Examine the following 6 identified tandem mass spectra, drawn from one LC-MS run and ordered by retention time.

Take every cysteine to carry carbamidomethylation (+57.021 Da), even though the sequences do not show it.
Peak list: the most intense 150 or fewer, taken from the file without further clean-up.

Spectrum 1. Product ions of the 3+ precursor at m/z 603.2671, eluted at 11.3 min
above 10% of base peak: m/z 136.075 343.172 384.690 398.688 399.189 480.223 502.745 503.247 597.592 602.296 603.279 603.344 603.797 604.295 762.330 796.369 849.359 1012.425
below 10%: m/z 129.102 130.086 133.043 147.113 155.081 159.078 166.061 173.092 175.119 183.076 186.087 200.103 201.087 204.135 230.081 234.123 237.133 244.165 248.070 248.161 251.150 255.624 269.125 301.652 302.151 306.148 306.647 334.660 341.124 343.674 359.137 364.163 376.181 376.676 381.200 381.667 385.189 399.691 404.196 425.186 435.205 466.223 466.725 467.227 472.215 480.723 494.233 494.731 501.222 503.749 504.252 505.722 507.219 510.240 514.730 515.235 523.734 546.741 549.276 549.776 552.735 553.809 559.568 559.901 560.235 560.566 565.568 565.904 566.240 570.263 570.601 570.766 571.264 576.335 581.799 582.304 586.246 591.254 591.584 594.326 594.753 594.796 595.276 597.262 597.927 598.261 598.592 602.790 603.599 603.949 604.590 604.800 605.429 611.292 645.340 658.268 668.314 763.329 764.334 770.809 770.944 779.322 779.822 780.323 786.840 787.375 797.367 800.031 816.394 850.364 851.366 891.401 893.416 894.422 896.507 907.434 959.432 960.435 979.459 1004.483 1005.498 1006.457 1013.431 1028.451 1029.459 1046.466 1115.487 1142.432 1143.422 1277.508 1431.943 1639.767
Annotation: 129.102 [y1-H2O]; 130.086 [y1-NH3]; 133.043 [Imm-C(cam)]; 136.075 [Imm-Y]; 147.113 [y1]; 159.078 [internal-TG]; 186.087 [internal-GQ]; 244.165 [y2]; 248.070 [internal-SC]; 255.624 [b4++]; 301.652 [y5++]; 302.151 [y5++ M+1]; 306.148 [b5++]; 306.647 [b5++ M+1]; 334.660 [b6++]; 359.137 [internal-CPT]; 381.200 [b3]; 381.667 [y6++]; 398.688 [b7++]; 399.189 [b7++ M+1]; 399.691 [b7++ M+2]; 404.196 [y3]; 425.186 [y7++]; 480.223 [b8++]; 480.723 [b8++ M+1]; 510.240 [b4]; 514.730 [b9-H2O++]; 515.235 [b9-H2O++ M+1]; 523.734 [b9++]; 594.753 [b10-H2O++]; 597.262 [precursor-H2O+++]; 597.592 [precursor-H2O+++ M+1]; 597.927 [precursor-H2O+++ M+2]; 598.261 [precursor-H2O+++ M+3]; 611.292 [b5]; 668.314 [b6]; 762.330 [y6]; 763.329 [y6 M+1]; 764.334 [y6 M+2]; 796.369 [b7]; 797.367 [b7 M+1]; 849.359 [y7]; 850.364 [y7 M+1]; 851.366 [y7 M+2]; 959.432 [b8]; 960.435 [b8 M+1]; 1012.425 [y8]; 1013.431 [y8 M+1]; 1028.451 [b9-H2O]; 1029.459 [b9-H2O M+1]; 1046.466 [b9]
Top candidate: RSHETGQYSCPTCPK
Confidence: 99%
Modifications: only the fixed ones; Source protein: Zinc finger protein 646 (ZNF646, O15015); Residues: 1319-1333

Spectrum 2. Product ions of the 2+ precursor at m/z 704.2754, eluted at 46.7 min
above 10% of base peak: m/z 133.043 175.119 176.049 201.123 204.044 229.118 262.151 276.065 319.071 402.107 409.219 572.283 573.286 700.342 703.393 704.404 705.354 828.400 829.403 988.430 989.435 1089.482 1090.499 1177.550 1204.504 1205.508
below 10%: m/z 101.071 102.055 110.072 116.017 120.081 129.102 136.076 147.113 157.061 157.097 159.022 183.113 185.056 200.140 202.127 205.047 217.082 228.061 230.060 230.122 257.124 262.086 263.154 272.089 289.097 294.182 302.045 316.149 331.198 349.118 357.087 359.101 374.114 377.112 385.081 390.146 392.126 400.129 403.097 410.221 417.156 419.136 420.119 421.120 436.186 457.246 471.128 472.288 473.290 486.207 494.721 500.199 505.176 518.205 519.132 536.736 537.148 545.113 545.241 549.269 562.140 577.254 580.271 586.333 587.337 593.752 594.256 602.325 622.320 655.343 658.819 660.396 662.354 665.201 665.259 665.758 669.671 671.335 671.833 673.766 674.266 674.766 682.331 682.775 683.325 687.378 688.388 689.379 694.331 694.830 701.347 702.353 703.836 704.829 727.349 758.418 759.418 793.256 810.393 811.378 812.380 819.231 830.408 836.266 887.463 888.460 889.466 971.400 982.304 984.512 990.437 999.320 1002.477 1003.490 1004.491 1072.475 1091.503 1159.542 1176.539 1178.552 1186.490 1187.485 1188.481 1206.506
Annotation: 101.071 [Imm-Q]; 120.081 [Imm-F]; 133.043 [Imm-C(cam)]; 136.076 [Imm-Y]; 175.119 [y1]; 176.049 [a1]; 204.044 [b1]; 205.047 [b1 M+1]; 217.082 [internal-DT]; 257.124 [internal-QQ]; 262.086 [internal-TC]; 262.151 [y2]; 263.154 [y2 M+1]; 289.097 [internal-CQ]; 319.071 [b2]; 359.101 [internal-DTC-H2O]; 377.112 [internal-DTC]; 390.146 [internal-TCQ]; 392.126 [a3]; 402.107 [b3-H2O]; 409.219 [y3]; 410.221 [y3 M+1]; 417.156 [internal-CQQ]; 420.119 [b3]; 421.120 [b3 M+1]; 486.207 [y7-NH3++]; 494.721 [y7++]; 518.205 [internal-TCQQ]; 545.241 [y8++]; 562.140 [b4-H2O]; 572.283 [y4]; 573.286 [y4 M+1]; 593.752 [y9-H2O++]; 594.256 [y9-H2O++ M+1]; 682.331 [y5-H2O]; 700.342 [y5]; 701.347 [y5 M+1]; 702.353 [y5 M+2]; 810.393 [y6-H2O]; 811.378 [y6-NH3]; 812.380 [y6-NH3 M+1]; 828.400 [y6]; 829.403 [y6 M+1]; 830.408 [y6 M+2]; 836.266 [b6]; 971.400 [y7-NH3]; 982.304 [b7-NH3]; 988.430 [y7]; 989.435 [y7 M+1]; 990.437 [y7 M+2]; 999.320 [b7]; 1089.482 [y8]; 1186.490 [y9-H2O]; 1187.485 [y9-NH3]; 1188.481 [y9-NH3 M+1]; 1204.504 [y9]; 1205.508 [y9 M+1]; 1206.506 [y9 M+2]
Top candidate: [+43.0058]-CDTCQQYFSR
Confidence: 99%
Modifications: carbamylation on the N-terminus; Source protein: Zinc finger protein 281 (ZNF281, Q9Y2X9); Residues: 347-356

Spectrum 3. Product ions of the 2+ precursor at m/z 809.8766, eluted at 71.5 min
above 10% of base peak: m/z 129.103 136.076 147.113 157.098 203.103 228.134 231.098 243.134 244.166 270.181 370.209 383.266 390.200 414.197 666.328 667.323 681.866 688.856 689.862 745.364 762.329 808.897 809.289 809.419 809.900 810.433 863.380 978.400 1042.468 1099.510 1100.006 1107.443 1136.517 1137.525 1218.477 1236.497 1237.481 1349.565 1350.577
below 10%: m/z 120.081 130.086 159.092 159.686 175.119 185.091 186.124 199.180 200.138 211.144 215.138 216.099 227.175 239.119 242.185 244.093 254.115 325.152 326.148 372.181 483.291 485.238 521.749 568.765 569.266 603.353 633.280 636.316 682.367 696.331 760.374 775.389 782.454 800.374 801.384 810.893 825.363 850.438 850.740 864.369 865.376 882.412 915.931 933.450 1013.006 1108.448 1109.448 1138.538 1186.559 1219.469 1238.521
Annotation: 129.103 [a1]; 130.086 [y1-NH3]; 147.113 [y1]; 157.098 [b1]; 199.180 [internal-II-CO]; 203.103 [internal-TE-CO]; 215.138 [internal-IE-CO]; 216.099 [internal-EN-CO]; 227.175 [internal-II]; 231.098 [internal-TE]; 242.185 [a2]; 243.134 [internal-IE]; 244.093 [internal-EN]; 270.181 [b2]; 372.181 [y3-H2O]; 383.266 [b3]; 390.200 [y3]; 633.280 [y5]; 762.329 [y6]; 863.380 [y7]; 978.400 [y8]; 1107.443 [y9]; 1108.448 [y9 M+1]; 1109.448 [y9 M+2]; 1218.477 [y10-H2O]; 1236.497 [y10]; 1349.565 [y11]; 1350.577 [y11 M+1]
Top candidate: [+43.0058]-LIIEEDTENENEK
Confidence: 99%
Modifications: carbamylation on the N-terminus; Source protein: Nucleosome-remodeling factor subunit BPTF (BPTF, Q12830); Residues: 477-489

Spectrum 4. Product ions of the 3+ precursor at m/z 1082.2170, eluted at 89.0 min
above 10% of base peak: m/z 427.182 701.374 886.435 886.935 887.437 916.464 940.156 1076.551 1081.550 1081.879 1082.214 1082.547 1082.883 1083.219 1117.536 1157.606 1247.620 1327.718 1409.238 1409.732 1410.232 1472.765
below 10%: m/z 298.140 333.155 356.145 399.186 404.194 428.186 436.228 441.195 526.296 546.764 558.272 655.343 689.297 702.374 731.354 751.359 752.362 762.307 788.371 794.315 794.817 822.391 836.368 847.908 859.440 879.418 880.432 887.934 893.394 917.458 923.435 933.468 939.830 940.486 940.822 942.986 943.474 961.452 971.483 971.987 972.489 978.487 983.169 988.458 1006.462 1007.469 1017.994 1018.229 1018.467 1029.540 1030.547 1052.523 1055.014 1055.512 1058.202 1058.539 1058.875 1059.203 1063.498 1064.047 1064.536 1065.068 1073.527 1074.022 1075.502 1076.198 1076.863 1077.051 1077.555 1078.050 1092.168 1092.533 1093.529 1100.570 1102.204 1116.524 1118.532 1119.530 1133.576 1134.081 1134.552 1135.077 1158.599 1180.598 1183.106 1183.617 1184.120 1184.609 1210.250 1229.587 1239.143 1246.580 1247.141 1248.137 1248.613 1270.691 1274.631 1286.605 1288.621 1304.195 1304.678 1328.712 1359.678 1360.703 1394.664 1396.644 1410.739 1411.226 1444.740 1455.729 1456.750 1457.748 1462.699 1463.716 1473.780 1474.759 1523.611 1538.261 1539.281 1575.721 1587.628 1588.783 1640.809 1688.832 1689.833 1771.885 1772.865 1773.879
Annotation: 298.140 [b3]; 356.145 [internal-PEE]; 399.186 [a4]; 427.182 [b4]; 428.186 [b4 M+1]; 526.296 [internal-PVNSK]; 655.343 [internal-PVNSKE]; 731.354 [y13++]; 751.359 [b7]; 752.362 [b7 M+1]; 788.371 [y14++]; 879.418 [b8]; 886.435 [y16++]; 886.935 [y16++ M+1]; 887.437 [y16++ M+2]; 887.934 [y16++ M+3]; 942.986 [y17++]; 961.452 [b9-NH3]; 971.483 [y18++]; 971.987 [y18++ M+1]; 972.489 [y18++ M+2]; 978.487 [b9]; 1058.202 [y29+++]; 1058.539 [y29+++ M+1]; 1058.875 [y29+++ M+2]; 1059.203 [y29+++ M+3]; 1064.047 [b20++]; 1064.536 [a10]; 1075.502 [b10-NH3]; 1076.198 [precursor-NH3+++]; 1076.551 [y20++]; 1077.051 [y20++ M+1]; 1077.555 [y20++ M+2]; 1078.050 [y20++ M+3]; 1081.879 [precursor+++]; 1082.214 [precursor+++ M+1]; 1082.547 [precursor+++ M+2]; 1082.883 [precursor+++ M+3]; 1092.533 [b10]; 1093.529 [b10 M+1]; 1117.536 [y10]; 1118.532 [y10 M+1]; 1119.530 [y10 M+2]; 1133.576 [y21++]; 1134.081 [y21++ M+1]; 1183.106 [y22++]; 1183.617 [y22++ M+1]; 1184.120 [y22++ M+2]; 1246.580 [y11]; 1247.141 [y23++]; 1359.678 [b13]; 1360.703 [y25++]; 1409.238 [y26++]; 1409.732 [y26++ M+1]; 1410.232 [y26++ M+2]; 1410.739 [y26++ M+3]; 1455.729 [b14-NH3]; 1472.765 [b14]; 1473.780 [b14 M+1]; 1538.261 [y28++]; 1575.721 [y14]; 1771.885 [y16]
Top candidate: APEEPNIQVNPLGIPVNSKEPEEVATCVGR selected as M+1
Confidence: 90%
Modifications: only the fixed ones; Source protein: Cell surface glycoprotein MUC18 (MCAM, P43121); Residues: 135-164

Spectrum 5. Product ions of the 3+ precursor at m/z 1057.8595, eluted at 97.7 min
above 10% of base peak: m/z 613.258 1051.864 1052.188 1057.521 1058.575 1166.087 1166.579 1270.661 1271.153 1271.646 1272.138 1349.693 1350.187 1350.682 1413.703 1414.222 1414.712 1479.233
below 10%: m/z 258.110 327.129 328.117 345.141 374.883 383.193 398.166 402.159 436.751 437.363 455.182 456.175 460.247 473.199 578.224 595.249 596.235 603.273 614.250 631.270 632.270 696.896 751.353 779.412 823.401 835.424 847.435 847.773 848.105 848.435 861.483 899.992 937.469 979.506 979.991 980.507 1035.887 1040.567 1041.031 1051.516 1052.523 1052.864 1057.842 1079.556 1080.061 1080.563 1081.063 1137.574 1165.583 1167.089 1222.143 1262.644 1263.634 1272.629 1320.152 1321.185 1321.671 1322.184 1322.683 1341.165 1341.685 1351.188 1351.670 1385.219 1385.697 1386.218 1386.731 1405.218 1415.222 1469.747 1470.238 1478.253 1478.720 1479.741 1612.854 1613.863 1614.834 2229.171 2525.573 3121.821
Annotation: 258.110 [internal-QE]; 327.129 [b3-H2O]; 328.117 [b3-NH3]; 345.141 [b3]; 383.193 [internal-PLGD]; 402.159 [b4]; 455.182 [b5-H2O]; 456.175 [b5-NH3]; 473.199 [b5]; 603.273 [a7]; 613.258 [b7-H2O]; 614.250 [b7-NH3]; 631.270 [b7]; 632.270 [b7 M+1]; 823.401 [b9-H2O]; 979.506 [y17++]; 1051.516 [precursor-H2O+++]; 1051.864 [precursor-NH3+++]; 1057.521 [precursor+++]; 1079.556 [y19++]; 1080.061 [y19++ M+1]; 1080.563 [y19++ M+2]; 1081.063 [y19++ M+3]; 1165.583 [y21++]; 1166.087 [y21++ M+1]; 1166.579 [y21++ M+2]; 1167.089 [y21++ M+3]; 1222.143 [y22++]; 1270.661 [y23++]; 1271.153 [y23++ M+1]; 1271.646 [y23++ M+2]; 1272.138 [y23++ M+3]; 1321.185 [y24++]; 1341.165 [y25-NH3++]; 1349.693 [y25++]; 1350.187 [y25++ M+1]; 1350.682 [y25++ M+2]; 1351.188 [y25++ M+3]; 1385.219 [y26++]; 1405.218 [y27-NH3++]; 1413.703 [y27++]; 1469.747 [y28-NH3++]; 1470.238 [y28-NH3++ M+1]; 1478.253 [y28++]
Top candidate: SQEGAGTPLGDSLCIQGGESLLEAQPRPFR selected as M+1
Confidence: 90%
Modifications: only the fixed ones; Source protein: Zinc finger protein 646 (ZNF646, O15015); Residues: 1024-1053

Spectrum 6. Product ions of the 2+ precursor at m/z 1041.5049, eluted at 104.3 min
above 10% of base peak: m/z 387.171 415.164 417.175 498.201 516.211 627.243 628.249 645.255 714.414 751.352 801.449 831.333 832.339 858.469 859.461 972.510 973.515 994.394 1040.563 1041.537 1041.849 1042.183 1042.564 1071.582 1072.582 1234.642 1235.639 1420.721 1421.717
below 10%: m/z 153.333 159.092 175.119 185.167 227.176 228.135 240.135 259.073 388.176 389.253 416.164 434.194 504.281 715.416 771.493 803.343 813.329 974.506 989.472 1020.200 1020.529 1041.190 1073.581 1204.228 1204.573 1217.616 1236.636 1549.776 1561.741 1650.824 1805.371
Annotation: 159.092 [Imm-W]; 175.119 [y1]; 259.073 [b2-NH3]; 389.253 [y3]; 415.164 [b4-NH3]; 416.164 [b4-NH3 M+1]; 417.175 [internal-TEW]; 504.281 [y4]; 516.211 [b5-NH3]; 645.255 [b6-NH3]; 714.414 [y6]; 715.416 [y6 M+1]; 801.449 [y7]; 831.333 [b7-NH3]; 832.339 [b7-NH3 M+1]; 858.469 [y8]; 972.510 [y9]; 973.515 [y9 M+1]; 994.394 [b8-NH3]; 1071.582 [y10]; 1072.582 [y10 M+1]; 1073.581 [y10 M+2]; 1217.616 [y11-NH3]; 1234.642 [y11]; 1235.639 [y11 M+1]; 1236.636 [y11 M+2]; 1420.721 [y12]; 1421.717 [y12 M+1]; 1549.776 [y13]; 1650.824 [y14]
Top candidate: QM[+15.9949]GVTEWYVNGSPIDTLR
Confidence: 99%
Modifications: oxidation on M2; Source protein: Protein Wiz (WIZ, O95785); Residues: 1068-1085

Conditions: This one is from Homo sapiens. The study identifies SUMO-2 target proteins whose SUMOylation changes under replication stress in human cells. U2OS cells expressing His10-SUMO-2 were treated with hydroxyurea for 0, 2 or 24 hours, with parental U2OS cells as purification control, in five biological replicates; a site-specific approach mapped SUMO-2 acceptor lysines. Conditions of this sample: strain: U2OS; treatment: untreated; time: 0 h; extract: His10-SUMO-2 conjugate purification (denaturing). Protease used: trypsin. The experiment used HCD for fragmentation.